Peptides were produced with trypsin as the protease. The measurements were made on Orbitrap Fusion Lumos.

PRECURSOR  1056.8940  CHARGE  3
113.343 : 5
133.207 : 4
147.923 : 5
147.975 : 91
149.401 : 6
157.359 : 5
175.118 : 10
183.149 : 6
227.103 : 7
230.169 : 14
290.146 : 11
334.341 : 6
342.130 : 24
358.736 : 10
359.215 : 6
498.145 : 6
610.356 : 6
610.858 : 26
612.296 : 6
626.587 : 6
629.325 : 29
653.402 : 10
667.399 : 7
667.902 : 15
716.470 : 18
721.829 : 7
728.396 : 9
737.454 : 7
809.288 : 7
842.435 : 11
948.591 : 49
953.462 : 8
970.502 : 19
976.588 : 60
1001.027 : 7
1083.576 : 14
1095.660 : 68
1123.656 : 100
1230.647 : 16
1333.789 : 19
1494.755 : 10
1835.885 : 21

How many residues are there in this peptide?
The peptide has 22 residues.

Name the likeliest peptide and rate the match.
(+229.16)-EK(+229.16)PYFPIPEDYTFIQNVPLEDR (0.99)

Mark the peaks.
y_1+ 175.118
internal-PE 227.103
tag ion 230.169
y_2+ 290.146
internal-PED 342.130
b_2++ 358.736
b_1+ 359.215
b_6++ 610.858
y_5-NH3+ 612.296
y_5+ 629.325
b_7++ 667.399
b_2+ 716.470
y_6+ 728.396
y_7+ 842.435
a_4+ 948.591
y_8-NH3+ 953.462
y_8+ 970.502
b_4+ 976.588
y_9+ 1083.576
a_5+ 1095.660
b_5+ 1123.656
y_10+ 1230.647
b_7+ 1333.789
y_12+ 1494.755
y_15+ 1835.885

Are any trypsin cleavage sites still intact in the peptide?
None.

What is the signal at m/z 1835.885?
The identity of the m/z 1835.885 peak is y_15+: the last 15 residues (PEDYTFIQNVPLEDR), charge 1+.

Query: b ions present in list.
b1, b2, b4, b5, b6 and b7.

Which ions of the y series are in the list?
y1, y2, y5, y6, y7, y8, y9, y10, y12 and y15.